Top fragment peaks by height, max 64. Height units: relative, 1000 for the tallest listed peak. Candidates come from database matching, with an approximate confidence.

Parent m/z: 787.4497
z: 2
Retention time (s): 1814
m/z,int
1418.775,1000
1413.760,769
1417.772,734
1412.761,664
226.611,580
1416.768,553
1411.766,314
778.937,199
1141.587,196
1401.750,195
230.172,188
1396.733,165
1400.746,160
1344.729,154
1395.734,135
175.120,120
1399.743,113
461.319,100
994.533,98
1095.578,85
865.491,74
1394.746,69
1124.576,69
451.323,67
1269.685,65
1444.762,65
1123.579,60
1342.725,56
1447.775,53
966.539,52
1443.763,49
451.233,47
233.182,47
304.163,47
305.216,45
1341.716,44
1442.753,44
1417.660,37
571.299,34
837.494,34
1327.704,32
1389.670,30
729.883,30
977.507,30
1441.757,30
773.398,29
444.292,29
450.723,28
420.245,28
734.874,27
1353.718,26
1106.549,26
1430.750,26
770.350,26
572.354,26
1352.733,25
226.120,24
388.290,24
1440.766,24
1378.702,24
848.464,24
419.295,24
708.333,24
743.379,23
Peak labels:
778.937 precursor-NH3^2
461.319 b1
994.533 b5
1095.578 y6-H2O
865.491 b4
1124.576 b6 isotope
451.323 y1
1123.579 b6
966.539 a5
305.216 tag ion
837.494 a4
977.507 b5-NH3
1106.549 b6-NH3
572.354 b2-NH3
848.464 b4-NH3
Putative IDs:
1. [+304.2071]-RQFEEEK[+304.2071]: 90%
Monoisotopic mass: 1572.8757 Da; Mass error: +5.8 ppm; Share of listed intensity explained: 12%; Cleavages seen: 4 of 6; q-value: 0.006; Protein match: Septin-7 (Septin7, O55131); Protein positions: 401-407; Measured neutral mass: 1572.885 Da

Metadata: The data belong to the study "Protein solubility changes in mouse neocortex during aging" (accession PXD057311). The sample originates from Mus musculus. Recorded for this sample: run type: fraction series; material: neocortex; fraction: basic pH fraction 54. Proteins were digested with trypsin. Instrument used: Orbitrap Exploris 480. Fragmentation used: HCD.